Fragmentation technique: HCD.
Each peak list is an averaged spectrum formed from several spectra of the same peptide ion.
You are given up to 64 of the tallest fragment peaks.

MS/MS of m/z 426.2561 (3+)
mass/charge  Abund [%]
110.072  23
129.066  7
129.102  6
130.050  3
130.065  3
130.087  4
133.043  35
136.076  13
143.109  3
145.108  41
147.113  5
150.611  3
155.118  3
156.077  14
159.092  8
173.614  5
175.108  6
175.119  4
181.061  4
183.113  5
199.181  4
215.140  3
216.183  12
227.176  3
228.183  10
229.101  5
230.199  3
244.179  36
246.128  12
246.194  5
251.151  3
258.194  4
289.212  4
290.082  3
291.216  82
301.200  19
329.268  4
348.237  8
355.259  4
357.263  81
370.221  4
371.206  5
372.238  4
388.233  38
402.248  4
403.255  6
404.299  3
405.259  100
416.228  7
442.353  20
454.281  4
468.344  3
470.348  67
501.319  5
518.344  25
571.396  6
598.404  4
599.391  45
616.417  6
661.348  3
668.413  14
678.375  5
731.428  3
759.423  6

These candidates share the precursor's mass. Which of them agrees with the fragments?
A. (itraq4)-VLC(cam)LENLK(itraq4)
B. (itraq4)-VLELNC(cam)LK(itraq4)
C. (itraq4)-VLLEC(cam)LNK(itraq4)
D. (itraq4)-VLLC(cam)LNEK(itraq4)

C fits best.

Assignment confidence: confident
Fragment assignments:
133.043: Imm-C(cam)
145.108: whole tag
199.181: int(LL-CO)
216.183: a1
227.176: int(LL)
244.179: b1
290.082: int(EC(cam))
291.216: y1
329.268: a2
357.263: b2
388.233: y2-NH3
405.259: y2
442.353: a3
470.348: b3
501.319: y3-NH3
518.344: y3
571.396: a4
599.391: b4
661.348: y4-NH3
678.375: y4
731.428: a5
759.423: b5